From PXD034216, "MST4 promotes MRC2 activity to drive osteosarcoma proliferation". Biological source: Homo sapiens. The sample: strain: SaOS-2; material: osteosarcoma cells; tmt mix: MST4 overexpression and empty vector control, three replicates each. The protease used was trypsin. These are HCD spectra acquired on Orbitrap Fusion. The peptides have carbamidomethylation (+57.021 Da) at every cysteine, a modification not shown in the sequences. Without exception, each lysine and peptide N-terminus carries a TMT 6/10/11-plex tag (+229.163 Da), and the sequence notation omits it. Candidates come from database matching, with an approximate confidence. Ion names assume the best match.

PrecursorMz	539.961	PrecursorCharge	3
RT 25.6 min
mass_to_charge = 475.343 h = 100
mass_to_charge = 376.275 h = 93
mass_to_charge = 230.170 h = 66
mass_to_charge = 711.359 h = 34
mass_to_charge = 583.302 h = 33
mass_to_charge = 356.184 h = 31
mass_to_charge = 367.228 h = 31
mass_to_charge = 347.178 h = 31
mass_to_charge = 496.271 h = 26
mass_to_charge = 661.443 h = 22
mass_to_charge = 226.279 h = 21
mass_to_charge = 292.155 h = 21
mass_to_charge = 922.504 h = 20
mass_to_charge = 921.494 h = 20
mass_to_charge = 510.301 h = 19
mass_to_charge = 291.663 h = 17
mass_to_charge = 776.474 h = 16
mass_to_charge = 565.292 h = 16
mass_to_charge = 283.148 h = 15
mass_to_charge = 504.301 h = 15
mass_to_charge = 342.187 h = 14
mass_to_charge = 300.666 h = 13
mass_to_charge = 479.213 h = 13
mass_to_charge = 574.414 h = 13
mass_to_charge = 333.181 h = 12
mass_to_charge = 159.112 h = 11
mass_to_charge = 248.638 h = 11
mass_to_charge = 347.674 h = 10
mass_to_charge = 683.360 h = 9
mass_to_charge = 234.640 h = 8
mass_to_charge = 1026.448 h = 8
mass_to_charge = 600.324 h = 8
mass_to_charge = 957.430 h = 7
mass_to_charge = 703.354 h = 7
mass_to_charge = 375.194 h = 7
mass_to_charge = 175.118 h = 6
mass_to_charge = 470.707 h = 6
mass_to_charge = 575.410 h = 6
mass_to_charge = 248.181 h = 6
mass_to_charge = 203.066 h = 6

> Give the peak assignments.
376.28 is y_1, 475.34 is y_2, 574.41 is y_3, 661.44 is y_4, 776.47 is y_5, 367.23 is b_1, 496.27 is b_2, 248.64 is b_2^2+, 583.30 is b_3, 292.16 is b_3^2+, 711.36 is b_4, 356.18 is b_4^2+, 957.43 is b_6, 479.21 is b_6^2+, 565.29 is b_3-H2O, 283.15 is b_3-H2O^2+, 347.18 is b_4-H2O^2+, 347.67 is b_4-NH3^2+, 470.71 is b_6-NH3^2+, 1026.45 is b_7-H2O, 203.07 is int. DS, 230.17 is whole tag

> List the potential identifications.
HESQMDSVVK
Assignment confidence: 99%

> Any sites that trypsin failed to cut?
No, none.